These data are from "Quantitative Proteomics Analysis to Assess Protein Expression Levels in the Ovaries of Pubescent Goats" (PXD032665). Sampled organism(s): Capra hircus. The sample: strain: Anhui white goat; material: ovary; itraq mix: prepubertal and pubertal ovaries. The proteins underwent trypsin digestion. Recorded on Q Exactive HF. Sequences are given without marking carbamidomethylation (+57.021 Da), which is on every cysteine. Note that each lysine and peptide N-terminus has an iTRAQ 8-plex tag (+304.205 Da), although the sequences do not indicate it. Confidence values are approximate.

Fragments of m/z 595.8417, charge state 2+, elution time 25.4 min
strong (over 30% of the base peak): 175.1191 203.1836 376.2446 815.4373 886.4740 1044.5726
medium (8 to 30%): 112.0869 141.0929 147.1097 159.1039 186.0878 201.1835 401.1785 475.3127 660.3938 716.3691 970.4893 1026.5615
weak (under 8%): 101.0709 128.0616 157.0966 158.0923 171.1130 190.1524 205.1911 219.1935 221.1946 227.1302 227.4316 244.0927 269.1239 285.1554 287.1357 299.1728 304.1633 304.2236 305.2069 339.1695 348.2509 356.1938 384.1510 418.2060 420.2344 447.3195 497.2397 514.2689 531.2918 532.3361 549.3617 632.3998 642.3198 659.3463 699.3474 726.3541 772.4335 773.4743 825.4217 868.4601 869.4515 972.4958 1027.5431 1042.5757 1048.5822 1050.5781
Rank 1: AVGQLNER, probability 0.99
Mods: only the fixed ones | Calculated monoisotopic mass: 1189.6722 Da | Share of listed intensity explained: 43% | Cleavages seen: 7 of 7 | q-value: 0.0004 | Neutral mass: 1189.669 Da | Order not shown by the fragments: none
Peak identities:
175.12 → y1
304.16 → y2
418.21 → y3
531.29 → y4
659.35 → y5
716.37 → y6
815.44 → y7
376.24 → b1
475.31 → b2
532.34 → b3
660.39 → b4
773.47 → b5
158.09 → y1-NH3
287.14 → y2-NH3
401.18 → y3-NH3
514.27 → y4-NH3
642.32 → y5-NH3
699.35 → y6-NH3
348.25 → a1
447.32 → a2
632.40 → a4
285.16 → int. VGQ
299.17 → int. GQL
356.19 → int. QLN
101.07 → Q immonium
112.09 → R-NH3 immonium